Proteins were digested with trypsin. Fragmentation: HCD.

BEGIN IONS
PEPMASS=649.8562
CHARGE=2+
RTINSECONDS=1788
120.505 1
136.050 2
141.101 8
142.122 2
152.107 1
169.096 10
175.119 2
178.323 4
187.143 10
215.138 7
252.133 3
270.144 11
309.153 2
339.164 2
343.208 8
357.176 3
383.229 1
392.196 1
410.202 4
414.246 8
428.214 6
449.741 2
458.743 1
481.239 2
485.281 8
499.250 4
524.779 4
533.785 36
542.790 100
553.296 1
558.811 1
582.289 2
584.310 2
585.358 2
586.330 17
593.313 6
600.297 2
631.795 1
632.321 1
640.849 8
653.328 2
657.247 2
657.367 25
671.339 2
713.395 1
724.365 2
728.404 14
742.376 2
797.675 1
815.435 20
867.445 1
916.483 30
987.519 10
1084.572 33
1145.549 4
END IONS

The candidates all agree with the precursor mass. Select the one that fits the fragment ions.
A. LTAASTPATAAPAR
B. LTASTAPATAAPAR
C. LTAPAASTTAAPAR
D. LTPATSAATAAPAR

Pick D, LTPATSAATAAPAR. Matches (b and y ions) = 11 for A, 11 for B, 13 for C and 16 for D.

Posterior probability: 0.99
What each peak is: y(1) 175.119 | y(3) 343.208 | y(4) 414.246 | y(5) 485.281 | y(6) 586.330 | y(7) 657.367 | y(8) 728.404 | y(9) 815.435 | y(10) 916.483 | y(10)²⁺ 458.743 | y(11) 987.519 | y(12) 1084.572 | y(12)²⁺ 542.790 | y(13)²⁺ 593.313 | b(2) 215.138 | b(4) 383.229 | y(10)-H2O²⁺ 449.741 | y(12)-H2O²⁺ 533.785 | y(13)-H2O²⁺ 584.310 | b(6)-H2O 553.296 | a(2) 187.143 | precursor-H2O²⁺ 640.849 | int. PA-CO 141.101 | int. PA 169.096 | int. TPA-H2O 252.133 | int. TPA 270.144 | int. PATS 357.176 | int. PATSA 428.214 | int. PATSAA 499.250